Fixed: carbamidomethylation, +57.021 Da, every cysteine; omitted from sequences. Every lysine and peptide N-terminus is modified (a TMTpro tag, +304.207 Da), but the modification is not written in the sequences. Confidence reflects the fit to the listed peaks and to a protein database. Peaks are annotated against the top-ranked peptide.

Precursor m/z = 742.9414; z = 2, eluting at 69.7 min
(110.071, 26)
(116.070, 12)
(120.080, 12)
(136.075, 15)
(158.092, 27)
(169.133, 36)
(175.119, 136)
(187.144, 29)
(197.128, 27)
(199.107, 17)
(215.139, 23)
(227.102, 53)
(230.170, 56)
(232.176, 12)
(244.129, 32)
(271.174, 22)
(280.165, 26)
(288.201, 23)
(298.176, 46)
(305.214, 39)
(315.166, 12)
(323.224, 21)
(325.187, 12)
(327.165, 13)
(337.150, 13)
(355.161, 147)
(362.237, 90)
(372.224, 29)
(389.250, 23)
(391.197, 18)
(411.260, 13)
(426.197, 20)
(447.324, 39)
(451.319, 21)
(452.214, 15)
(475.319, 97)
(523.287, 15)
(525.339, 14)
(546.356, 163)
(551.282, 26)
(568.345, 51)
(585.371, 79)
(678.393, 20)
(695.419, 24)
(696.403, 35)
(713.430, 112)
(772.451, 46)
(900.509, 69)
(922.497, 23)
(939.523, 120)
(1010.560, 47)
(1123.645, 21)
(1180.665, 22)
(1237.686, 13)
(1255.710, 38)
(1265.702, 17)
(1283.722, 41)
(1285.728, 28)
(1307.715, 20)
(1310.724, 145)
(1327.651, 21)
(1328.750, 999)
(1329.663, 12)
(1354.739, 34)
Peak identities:
175.12: y1 +R
288.20: y2 +L
389.25: y3 +T
585.37: y5 +PV
713.43: y6 +Q
939.52: y8 +PE
1010.56: y9 +A
1123.65: y10 +L
362.24: b1 +G
475.32: b2 +L
546.36: b3 +A
772.45: b5 +PE
900.51: b6 +Q
158.09: y1-NH3
271.17: y2-NH3
372.22: y3-NH3
568.35: y5-NH3
695.42: y6-H2O
696.40: y6-NH3
922.50: y8-NH3
447.32: a2
280.17: int PVT-H2O
298.18: int PVT
325.19: int QPV
337.15: int PEQ-H2O
355.16: int PEQ
411.26: int PVTL
426.20: int APEQ
452.21: int PEQP
551.28: int PEQPV
305.21: tag ion
Likeliest peptide: GLAPEQPVTLR, 99%
PTMs: only the fixed ones | Theoretical neutral mass: 1483.8683 Da | Bonds covered: 8 of 10 | Precursor neutral mass: 1483.868 Da | Stretches of unproven order: P4-E5, P7-V8

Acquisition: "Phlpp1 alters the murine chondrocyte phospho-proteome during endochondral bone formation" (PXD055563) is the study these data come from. Source organism: Mus musculus. Recorded for this sample: material: chondrocytes; extract: total protein (unenriched); fraction: 01. Enzyme: trypsin. Instrument | Orbitrap Fusion Lumos.